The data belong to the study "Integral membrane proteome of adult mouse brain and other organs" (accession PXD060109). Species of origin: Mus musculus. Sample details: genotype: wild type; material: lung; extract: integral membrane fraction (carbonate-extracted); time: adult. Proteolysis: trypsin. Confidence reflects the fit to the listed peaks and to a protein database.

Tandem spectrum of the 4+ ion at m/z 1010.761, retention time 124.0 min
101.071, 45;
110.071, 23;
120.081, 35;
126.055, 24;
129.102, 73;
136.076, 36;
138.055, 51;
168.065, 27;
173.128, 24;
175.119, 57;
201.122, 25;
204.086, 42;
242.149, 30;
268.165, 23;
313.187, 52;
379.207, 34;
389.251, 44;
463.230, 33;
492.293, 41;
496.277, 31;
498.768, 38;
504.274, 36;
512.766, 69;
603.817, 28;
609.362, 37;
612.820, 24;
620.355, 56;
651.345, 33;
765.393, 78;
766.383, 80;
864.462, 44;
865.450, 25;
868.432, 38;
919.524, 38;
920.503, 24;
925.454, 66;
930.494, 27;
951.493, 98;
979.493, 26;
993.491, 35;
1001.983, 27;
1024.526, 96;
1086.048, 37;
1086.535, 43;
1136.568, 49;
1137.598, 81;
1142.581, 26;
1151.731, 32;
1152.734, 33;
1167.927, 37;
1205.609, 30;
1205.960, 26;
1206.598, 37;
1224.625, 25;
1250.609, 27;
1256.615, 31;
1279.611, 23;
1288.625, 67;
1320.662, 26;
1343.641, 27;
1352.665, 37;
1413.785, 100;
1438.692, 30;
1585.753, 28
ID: HQILQTM[Oxidation]GVLSLQGSM[Oxidation]LSVGDKVFSTNGQSVNFDTIR (prob. 99%)
Modified residues: oxidation on M7 and oxidation on M16
Molecular formula: C173H283N49O58S2
Explained intensity: 54%
Bond coverage: 21 of 36
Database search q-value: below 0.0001
Protein's organism: Mus musculus
Precursor neutral mass: 4039.015 Da
Stretches of unproven order: H1-I3, T6-M7, L12-M16, S18-V23, S25-T26, G28-Q29, T35-I36
Peaks accounted for: {"y1 +R": 175.119, "y3 +TI": 389.251, "y4 +D": 504.274, "y5 +F": 651.345, "y6 +N": 765.393, "y7 +V": 864.462, "y8 +S": 951.493, "y10 +GQ": 1136.568, "y11 +N": 1250.609, "y13 +ST": 1438.692, "y14 +F": 1585.753, "y20++": 1086.048, "y21++ +L": 1142.581, "b3 +HQI": 379.207, "b4 +L": 492.293, "b5 +Q": 620.355, "b7 +TM[Oxidation]": 868.432, "b8 +G": 925.454, "b8++": 463.230, "b9 +V": 1024.526, "b9++": 512.766, "b10 +L": 1137.598, "b11 +S": 1224.625, "b11++": 612.820, "y24-NH3++": 1279.611, "y25-NH3++": 1343.641, "b11-H2O++": 603.817, "LS-CO internal": 173.128, "LS internal": 201.122, "QI internal": 242.149, "immonium Q": 101.071, "immonium H": 110.071, "immonium F": 120.081}